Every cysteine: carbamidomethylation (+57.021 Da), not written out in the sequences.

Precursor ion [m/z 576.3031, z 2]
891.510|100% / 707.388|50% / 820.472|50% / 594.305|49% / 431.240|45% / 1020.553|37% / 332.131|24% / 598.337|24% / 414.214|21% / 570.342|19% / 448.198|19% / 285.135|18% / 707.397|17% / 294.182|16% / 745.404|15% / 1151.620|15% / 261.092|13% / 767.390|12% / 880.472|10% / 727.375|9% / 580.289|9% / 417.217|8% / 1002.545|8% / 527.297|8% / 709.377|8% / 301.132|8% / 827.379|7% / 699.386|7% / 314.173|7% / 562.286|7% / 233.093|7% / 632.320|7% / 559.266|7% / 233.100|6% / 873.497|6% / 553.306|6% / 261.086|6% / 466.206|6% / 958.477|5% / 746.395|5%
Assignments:
294.182	y2
431.240	y3
594.305	y4
707.388	y5
820.472	y6
891.510	y7
1020.553	y8
261.092	b2
332.131	b3
414.214	y3-NH3
1002.545	y8-H2O
233.093	a2
285.135	HF internal
301.132	YH internal
314.173	EAL internal
448.198	YHF internal
527.297	LIYH internal
Call: MEALIYHFK (firm, 99%)
Calculated mass: 1150.5845 Da | Intensity explained: 68% | Cleavages seen: 7 of 8 | Source protein: NADH-quinone oxidoreductase subunit D (nuoD, A0A3M7LFQ2) | Protein positions: 319-327 | Neutral mass: 1150.592 Da

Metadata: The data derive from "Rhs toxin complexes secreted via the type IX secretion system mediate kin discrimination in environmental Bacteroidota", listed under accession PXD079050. The sample originates from Chryseobacterium nematophagum. Conditions of this sample: material: culture supernatant (secreted proteins); time: overnight culture; extract: TCA precipitation. The protease used was trypsin. Mass spectrometer used: timsTOF HT.